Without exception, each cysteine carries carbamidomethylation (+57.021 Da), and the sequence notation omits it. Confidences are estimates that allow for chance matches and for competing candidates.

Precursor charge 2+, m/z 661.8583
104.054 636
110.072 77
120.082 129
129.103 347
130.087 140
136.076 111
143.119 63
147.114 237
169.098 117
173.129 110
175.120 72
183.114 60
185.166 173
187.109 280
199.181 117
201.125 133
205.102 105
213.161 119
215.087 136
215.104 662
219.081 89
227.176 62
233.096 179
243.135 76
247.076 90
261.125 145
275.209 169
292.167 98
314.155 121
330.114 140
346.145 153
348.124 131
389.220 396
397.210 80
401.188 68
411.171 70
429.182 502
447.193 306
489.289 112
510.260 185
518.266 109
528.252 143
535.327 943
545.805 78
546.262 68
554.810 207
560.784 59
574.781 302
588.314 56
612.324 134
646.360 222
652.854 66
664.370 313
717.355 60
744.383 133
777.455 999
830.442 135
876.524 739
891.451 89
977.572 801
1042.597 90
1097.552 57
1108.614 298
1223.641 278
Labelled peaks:
147.11 y1
275.21 y2
535.33 y4
664.37 y5
777.46 y6
876.52 y7
977.57 y8
489.29 y8^2+
1108.61 y9
554.81 y9^2+
1223.64 y10
612.32 y10^2+
215.10 b2
346.15 b3
447.19 b4
546.26 b5
129.10 y1-18
130.09 y1-17
646.36 y5-18
545.81 y9-18^2+
429.18 b4-18
528.25 b5-18
187.11 a2
518.27 a5
652.85 p-18^2+
173.13 internal TV-28
183.11 internal TV-18
185.17 internal VI-28
201.13 internal TV
205.10 internal MT-28
213.16 internal VI
215.09 internal MT-18
219.08 internal DM-28
233.10 internal MT
243.14 internal IE
247.08 internal DM
261.13 internal PY
292.17 internal YK
330.11 internal DMT-18
348.12 internal DMT
389.22 internal PYK
104.05 immonium M
136.08 immonium Y
Suggested sequence: VDMTVIEPYKK (prob. 99%)
Mods: none
Chemical formula: C60H99N13O18S
Monoisotopic mass: 1321.6952 Da
Precursor error: +5.2 ppm
Protein: Bcl-2/adenovirus E1B 19 kDa-interacting protein 2-like protein (BNIPL, Q7Z465)
Residues: 190-200
Protein's organism: Homo sapiens
Order taken from the database: P8-Y9

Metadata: The origin of the sample is Homo sapiens. The sample: material: saliva; clinical group: healthy; fraction: 3. Proteins were cut into peptides with trypsin. Fragmented by HCD.